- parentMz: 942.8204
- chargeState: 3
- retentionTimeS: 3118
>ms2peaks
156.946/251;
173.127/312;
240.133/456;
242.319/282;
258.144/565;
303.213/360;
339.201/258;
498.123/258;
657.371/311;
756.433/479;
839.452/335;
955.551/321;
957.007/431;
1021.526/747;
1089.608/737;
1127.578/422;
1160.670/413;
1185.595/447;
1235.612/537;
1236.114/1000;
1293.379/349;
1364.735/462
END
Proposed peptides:
  GVTVTDNVESFAELGFAPHVVGAPEKR	strong, 90%
Modified residues: none
Bond coverage: 9 of 26
Precursor neutral mass: 2825.439 Da
Residues whose order the peaks leave open: G1-T3, T5-D6, N7-F11, A12-L14, G15-A17, P18-V20, G22-E25, K26-R27
Fragment assignments: 240.133 (b3-H2O), 258.144 (b3), 303.213 (y2), 339.201 (b4-H2O), 657.371 (y6), 756.433 (y7), 839.452 (y16 2+), 1089.608 (y10), 1127.578 (y21 2+), 1235.612 (y23 2+), 1236.114 (y23 2+ M+1), 1364.735 (y13)

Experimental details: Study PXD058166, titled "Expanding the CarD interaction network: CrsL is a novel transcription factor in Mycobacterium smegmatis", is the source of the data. The biological source of the sample is Mycolicibacterium smegmatis. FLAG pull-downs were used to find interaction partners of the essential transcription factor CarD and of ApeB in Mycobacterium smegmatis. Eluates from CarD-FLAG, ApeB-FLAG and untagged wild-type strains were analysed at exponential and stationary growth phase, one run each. The sample: material: cells; genotype: wild type (untagged); time: stationary phase (24 h); medium: Middlebrook 7H9 with 0.2% glycerol and 0.05% Tween 80; extract: anti-FLAG immunoprecipitation eluate. Digested with trypsin. Note that the data were acquired on Orbitrap Fusion Lumos with HCD fragmentation.